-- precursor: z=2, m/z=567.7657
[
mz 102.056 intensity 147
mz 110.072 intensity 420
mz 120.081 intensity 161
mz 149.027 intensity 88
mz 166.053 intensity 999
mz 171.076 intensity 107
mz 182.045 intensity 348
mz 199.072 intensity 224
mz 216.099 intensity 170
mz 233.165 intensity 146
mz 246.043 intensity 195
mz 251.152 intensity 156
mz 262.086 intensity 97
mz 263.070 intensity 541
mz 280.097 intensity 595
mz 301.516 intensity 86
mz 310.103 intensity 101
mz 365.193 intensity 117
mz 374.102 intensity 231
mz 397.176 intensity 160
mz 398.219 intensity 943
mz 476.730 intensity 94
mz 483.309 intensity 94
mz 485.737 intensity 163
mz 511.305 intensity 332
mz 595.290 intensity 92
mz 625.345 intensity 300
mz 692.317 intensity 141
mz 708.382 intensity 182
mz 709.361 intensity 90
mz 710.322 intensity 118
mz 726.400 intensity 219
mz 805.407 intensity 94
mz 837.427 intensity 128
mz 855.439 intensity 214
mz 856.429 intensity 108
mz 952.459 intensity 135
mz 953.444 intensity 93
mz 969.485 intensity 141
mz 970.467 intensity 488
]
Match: LFHLNTENM[Oxidation]
Match probability: 0.99
Other candidates: n/a
Mods: oxidation on M9; Formula: C49H75N13O16S; Theoretical neutral mass: 1133.5175 Da; Intensity explained: 68%; Bonds covered: 6 of 8; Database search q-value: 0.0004; Source protein: FAS-associated death domain protein (FADD, F1NKQ7); Taxon: Gallus gallus; Residues the ladder does not order: L1-H3
Peak identities: 102.056 (E immonium), 110.072 (H immonium), 120.081 (F immonium), 166.053 (y1), 216.099 (y2-CH4SO), 233.165 (a2), 251.152 (internal-HL), 262.086 (y2-H2O), 263.070 (y2-NH3), 280.097 (y2), 365.193 (internal-HLN), 398.219 (b3), 476.730 (b8-NH3++), 483.309 (a4), 511.305 (b4), 625.345 (b5), 708.382 (b6-H2O), 726.400 (b6), 837.427 (b7-H2O), 855.439 (b7), 952.459 (b8-NH3), 969.485 (b8)

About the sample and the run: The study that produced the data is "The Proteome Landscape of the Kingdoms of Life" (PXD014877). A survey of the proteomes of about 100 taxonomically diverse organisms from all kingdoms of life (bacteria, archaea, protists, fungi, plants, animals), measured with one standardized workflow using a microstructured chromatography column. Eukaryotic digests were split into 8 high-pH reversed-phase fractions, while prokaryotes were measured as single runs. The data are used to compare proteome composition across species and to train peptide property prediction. Recorded for this sample: organism: Gallus gallus; fraction: high-pH fraction 7. The protease used was trypsin. MS2 spectra: HCD, acquired on Q Exactive.